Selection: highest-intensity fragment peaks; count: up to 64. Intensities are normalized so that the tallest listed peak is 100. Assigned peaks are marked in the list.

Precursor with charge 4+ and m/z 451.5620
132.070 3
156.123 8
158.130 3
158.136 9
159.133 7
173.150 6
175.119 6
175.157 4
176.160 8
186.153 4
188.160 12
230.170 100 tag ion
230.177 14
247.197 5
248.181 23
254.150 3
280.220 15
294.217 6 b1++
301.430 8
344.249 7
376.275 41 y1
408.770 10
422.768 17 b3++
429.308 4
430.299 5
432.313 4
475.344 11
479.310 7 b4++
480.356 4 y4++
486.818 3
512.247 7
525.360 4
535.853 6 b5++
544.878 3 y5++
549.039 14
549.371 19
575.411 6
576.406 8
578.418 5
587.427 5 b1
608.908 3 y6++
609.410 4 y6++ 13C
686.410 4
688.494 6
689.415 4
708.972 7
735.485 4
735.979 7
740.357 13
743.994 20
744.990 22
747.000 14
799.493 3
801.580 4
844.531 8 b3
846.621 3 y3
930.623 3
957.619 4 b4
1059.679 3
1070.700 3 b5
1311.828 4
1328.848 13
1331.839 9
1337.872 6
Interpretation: [+229.1629]-K[+229.1629]QEILK[+229.1629]K[+229.1629] (possible, 50%) or [+229.1629]-K[+229.1629]QEIIK[+229.1629]K[+229.1629] (possible, 50%)

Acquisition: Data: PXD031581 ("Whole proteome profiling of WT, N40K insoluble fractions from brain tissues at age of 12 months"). Sample: Mus musculus. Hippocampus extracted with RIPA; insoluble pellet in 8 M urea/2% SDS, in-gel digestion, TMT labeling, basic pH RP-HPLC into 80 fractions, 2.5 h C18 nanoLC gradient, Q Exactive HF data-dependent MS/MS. Conditions of this sample: run type: fraction series; material: hippocampus; time: 12 months of age; extract: RIPA-insoluble fraction (8 M urea, 2% SDS); tmt mix: wild type and N40K transgenic; fraction: 30. Proteins were cut into peptides with trypsin. Run on Q Exactive HF, fragmented with HCD.